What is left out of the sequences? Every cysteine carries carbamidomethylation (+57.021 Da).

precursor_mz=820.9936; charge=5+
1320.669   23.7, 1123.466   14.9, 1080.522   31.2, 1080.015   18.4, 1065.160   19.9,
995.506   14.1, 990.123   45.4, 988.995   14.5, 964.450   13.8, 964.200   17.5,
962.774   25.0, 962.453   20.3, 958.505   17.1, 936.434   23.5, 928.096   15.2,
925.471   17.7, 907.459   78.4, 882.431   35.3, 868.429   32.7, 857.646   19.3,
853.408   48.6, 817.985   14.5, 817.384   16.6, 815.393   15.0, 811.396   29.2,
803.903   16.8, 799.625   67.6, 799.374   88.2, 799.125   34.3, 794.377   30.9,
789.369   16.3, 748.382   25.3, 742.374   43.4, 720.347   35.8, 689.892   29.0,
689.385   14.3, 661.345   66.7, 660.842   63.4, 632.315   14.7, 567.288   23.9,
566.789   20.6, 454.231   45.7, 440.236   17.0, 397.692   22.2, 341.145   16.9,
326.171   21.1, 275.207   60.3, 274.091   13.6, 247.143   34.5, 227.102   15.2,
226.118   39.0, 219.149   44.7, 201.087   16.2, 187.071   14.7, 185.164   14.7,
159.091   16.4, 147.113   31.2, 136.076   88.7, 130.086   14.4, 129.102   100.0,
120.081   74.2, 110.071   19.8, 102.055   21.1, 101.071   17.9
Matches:
1. FVIHCHIPQWGSDKCEEQLEETIKNCLSAAEDKK as its M+1 isotope	good
Modifications: only the fixed ones | Calculated monoisotopic mass: 4098.9238 Da | Share of listed intensity explained: 53% | Cleavages seen: 15 of 33 | Protein: Core histone macro-H2A.2 (MACROH2A2, Q9P0M6) | Observed mass: 4099.932 Da (M+1 peak) | Order not shown by the fragments: F1-V2, I3-H6, P8-Q9, G11-D13, C15-E17, Q18-L19, E21-I23, K24-L27, A29-D32
Fragment ions:
| m/z | ion |
|---|---|
| 101.071 | imm(Q) |
| 102.055 | imm(E) |
| 110.071 | imm(H) |
| 120.081 | imm(F) |
| 129.102 | y1-H2O |
| 130.086 | y1-NH3 |
| 147.113 | y1 |
| 159.091 | imm(W) |
| 201.087 | internal-AE |
| 219.149 | a2 |
| 226.118 | internal-PQ |
| 247.143 | b2 |
| 275.207 | y2 |
| 397.692 | b6²⁺ |
| 454.231 | b7²⁺ |
| 566.789 | b9²⁺ |
| 567.288 | b9²⁺+i |
| 632.315 | y11²⁺ |
| 661.345 | y6 |
| 748.382 | y7 |
| 789.369 | b13²⁺ |
| 794.377 | b6 |
| 803.903 | y14²⁺ |
| 817.384 | precursor-NH3⁵⁺ |
| 853.408 | b14²⁺ |
| 868.429 | y15²⁺ |
| 907.459 | b7 |
| 928.096 | y24³⁺ |
| 988.995 | y17²⁺ |
| 990.123 | y25³⁺ |
| 1065.160 | y27³⁺ |

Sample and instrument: Origin (species): Homo sapiens. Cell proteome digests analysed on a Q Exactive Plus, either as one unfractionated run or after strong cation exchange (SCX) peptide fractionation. Proteolytic enzyme: trypsin. The fragments were produced by HCD.